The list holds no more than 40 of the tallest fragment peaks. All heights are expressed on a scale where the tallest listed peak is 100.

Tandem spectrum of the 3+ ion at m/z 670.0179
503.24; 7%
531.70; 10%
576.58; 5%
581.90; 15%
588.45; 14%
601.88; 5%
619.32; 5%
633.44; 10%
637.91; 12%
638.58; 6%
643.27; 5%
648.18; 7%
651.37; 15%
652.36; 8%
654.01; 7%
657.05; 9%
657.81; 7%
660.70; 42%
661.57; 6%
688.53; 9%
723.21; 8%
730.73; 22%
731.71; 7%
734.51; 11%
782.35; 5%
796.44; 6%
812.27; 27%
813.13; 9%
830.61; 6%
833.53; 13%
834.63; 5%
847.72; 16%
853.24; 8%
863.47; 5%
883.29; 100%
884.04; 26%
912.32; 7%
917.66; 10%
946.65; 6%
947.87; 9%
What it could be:
#1 C[Propionamide]HAPLAQAQALVTSELER, leaning
Marked peaks:
- 588.45: b11++
- 633.44: y5
- 637.91: b12++
- 688.53: b13++
- 723.21: b14-H2O++
- 734.51: y6
- 796.44: b15++
- 833.53: y7
- 834.63: y7 M+1
- 853.24: b16++
- 863.47: b8
- 917.66: b17++ or y17++
- 946.65: y8

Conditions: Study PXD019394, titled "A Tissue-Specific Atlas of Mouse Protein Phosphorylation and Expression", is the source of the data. This one is from Mus musculus. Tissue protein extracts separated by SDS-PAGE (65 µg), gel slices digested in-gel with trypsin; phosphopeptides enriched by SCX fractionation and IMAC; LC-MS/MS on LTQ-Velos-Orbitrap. Recorded for this sample: run type: fraction series; material: brain; extract: whole proteome, in-gel tryptic digest; fraction: 12. Enzymatic digestion was performed using trypsin. Tandem mass spectra were obtained by CID. MS2 resolution: low (0.5 m/z tolerance).